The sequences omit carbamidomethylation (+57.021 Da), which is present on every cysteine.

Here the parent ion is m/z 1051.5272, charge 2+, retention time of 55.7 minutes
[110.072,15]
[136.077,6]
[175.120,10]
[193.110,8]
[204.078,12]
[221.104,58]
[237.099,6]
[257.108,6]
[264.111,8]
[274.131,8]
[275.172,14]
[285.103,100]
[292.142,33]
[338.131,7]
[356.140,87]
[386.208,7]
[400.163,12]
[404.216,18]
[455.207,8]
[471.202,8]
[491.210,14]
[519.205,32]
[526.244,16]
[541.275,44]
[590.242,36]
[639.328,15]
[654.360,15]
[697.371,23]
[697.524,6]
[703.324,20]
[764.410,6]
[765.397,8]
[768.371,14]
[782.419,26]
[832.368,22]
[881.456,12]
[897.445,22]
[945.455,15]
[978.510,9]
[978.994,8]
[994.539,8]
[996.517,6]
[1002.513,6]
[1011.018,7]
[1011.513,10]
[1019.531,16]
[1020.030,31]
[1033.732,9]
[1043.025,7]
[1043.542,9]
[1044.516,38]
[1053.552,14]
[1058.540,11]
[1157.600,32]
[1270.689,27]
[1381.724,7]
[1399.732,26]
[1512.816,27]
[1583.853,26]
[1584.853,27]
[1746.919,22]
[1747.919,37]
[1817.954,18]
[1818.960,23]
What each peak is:
y3	275.172
y4	404.216
y5	541.275
y6	654.360
y7	782.419
y8	897.445
y9	1044.516
y10	1157.600
y11	1270.689
y12	1399.732
y13	1512.816
y14	1583.853
y15	1746.919
y16	1817.954
b2	285.103
b3	356.140
b4	519.205
b5	590.242
b6	703.324
b7	832.368
b8	945.455
b9	1058.540
y4-H2O	386.208
y7-H2O	764.410
y7-NH3	765.397
y12-H2O	1381.724
b2-CH4SO	221.104
b3-CH4SO	292.142
b3-H2O	338.131
b4-CH4SO	455.207
b5-CH4SO	526.244
b6-CH4SO	639.328
b7-CH4SO	768.371
b8-CH4SO	881.456
b9-CH4SO	994.539
a2	257.108
a4	491.210
precursor-CH4SO²⁺	1019.531
imm H	110.072
imm Y	136.077
precursor-CH4SO²⁺ isotope	1020.030
y14 isotope	1584.853
y15 isotope	1747.919
y16 isotope	1818.960
Sequence: M[+15.9949]HAYALELLFDQLHEGAK
Conf.: 0.99
Formula: C95H144N24O28S | Precursor error: +4.6 ppm | Cleavages seen: 14 of 17 | Organism: Homo sapiens | Neutral mass: 2101.040 Da

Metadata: Sample organism: Homo sapiens. Fragmentation = HCD.